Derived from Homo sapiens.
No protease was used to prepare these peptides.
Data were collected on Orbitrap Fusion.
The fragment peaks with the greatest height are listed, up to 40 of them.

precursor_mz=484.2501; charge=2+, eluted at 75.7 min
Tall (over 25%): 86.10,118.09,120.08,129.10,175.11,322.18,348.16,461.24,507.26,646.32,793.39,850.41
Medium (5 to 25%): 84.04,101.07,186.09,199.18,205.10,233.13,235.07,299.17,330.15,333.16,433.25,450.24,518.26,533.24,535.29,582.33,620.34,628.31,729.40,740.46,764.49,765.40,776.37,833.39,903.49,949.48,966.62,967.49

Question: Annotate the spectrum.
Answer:
| m/z | ion |
|---|---|
| 118.09 | y(1)+ +V |
| 175.11 | y(2)+ +G |
| 322.18 | y(3)+ +F |
| 450.24 | y(4)+ +Q |
| 507.26 | y(5)+ +G |
| 620.34 | y(6)+ +I |
| 348.16 | b(3)+ +ISM[Oxidation] |
| 461.24 | b(4)+ +I |
| 518.26 | b(5)+ +G |
| 646.32 | b(6)+ +Q |
| 793.39 | b(7)+ +F |
| 850.41 | b(8)+ +G |
| 330.15 | b(3)-H2O+ |
| 582.33 | b(6)-CH4SO+ |
| 628.31 | b(6)-H2O+ |
| 729.40 | b(7)-CH4SO+ |
| 776.37 | b(7)-NH3+ |
| 833.39 | b(8)-NH3+ |
| 433.25 | a(4)+ |
| 765.40 | a(7)+ |
| 967.49 | parent+ |
| 186.09 | internal GQ |
| 205.10 | internal FG |
| 235.07 | internal SM[Oxidation] |
| 299.17 | internal IGQ |
| 333.16 | internal GQF |
| 84.04 | Imm-Q-NH3 |
| 86.10 | Imm-L/I |
| 101.07 | Imm-Q |
| 120.08 | Imm-F |

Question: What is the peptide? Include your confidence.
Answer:
  ISM[Oxidation]IGQFGV - 99%

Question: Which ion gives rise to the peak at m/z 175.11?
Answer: Assignment for m/z 175.11: y(2)+, i.e. the last 2 residues (GV), charge 1+.

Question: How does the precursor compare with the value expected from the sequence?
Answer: We calculate m/z 484.2495, so the error is +1.2 ppm.

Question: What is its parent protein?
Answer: Heat shock protein HSP 90-alpha A2 (HSP90AA2P, Q14568), residues 128 to 136 (other genes whose proteins hold it: 3).